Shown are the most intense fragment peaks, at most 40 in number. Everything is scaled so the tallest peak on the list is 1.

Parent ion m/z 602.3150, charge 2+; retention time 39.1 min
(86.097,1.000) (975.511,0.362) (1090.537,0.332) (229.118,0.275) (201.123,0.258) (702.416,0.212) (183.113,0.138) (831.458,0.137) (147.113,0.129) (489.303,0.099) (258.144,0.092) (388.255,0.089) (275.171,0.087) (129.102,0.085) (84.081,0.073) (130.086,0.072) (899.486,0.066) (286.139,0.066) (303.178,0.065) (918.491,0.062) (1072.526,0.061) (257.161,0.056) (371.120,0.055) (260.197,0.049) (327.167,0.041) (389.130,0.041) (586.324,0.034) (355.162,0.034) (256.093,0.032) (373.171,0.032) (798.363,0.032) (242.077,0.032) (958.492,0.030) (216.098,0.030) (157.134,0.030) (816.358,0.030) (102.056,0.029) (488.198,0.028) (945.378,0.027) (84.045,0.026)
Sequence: IDGSEVNTLQK
How sure: 0.99
PTMs: none
Molecular formula: C50H86N14O20
Precursor error: +1.0 ppm
Explained intensity: 87%
Neutral mass: 1202.615 Da
Peak annotations: Imm-E-H2O = 84.045 | Imm-K-NH3 = 84.081 | Imm-L/I = 86.097 | Imm-E = 102.056 | y_1-H2O+ = 129.102 | y_1-NH3+ = 130.086 | y_1+ = 147.113 | a_2+ = 201.123 | int. NT = 216.098 | b_2+ = 229.118 | y_2-H2O+ = 257.161 | a_3+ = 258.144 | y_2+ = 275.171 | b_3+ = 286.139 | b_4-H2O+ = 355.162 | b_4+ = 373.171 | y_3+ = 388.255 | int. DGSE = 389.130 | y_4+ = 489.303 | y_5-NH3+ = 586.324 | y_6+ = 702.416 | b_8-H2O+ = 798.363 | y_7+ = 831.458 | y_8+ = 918.491 | y_9-NH3+ = 958.492 | y_9+ = 975.511 | y_10-H2O+ = 1072.526 | y_10+ = 1090.537

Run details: Sample source (organism): Segatella baroniae B14. Experimental condition: strain: B14; material: cells; medium: M2-B. Cleavage enzyme: trypsin. Acquisition details: instrument Q Exactive HF, fragmentation HCD.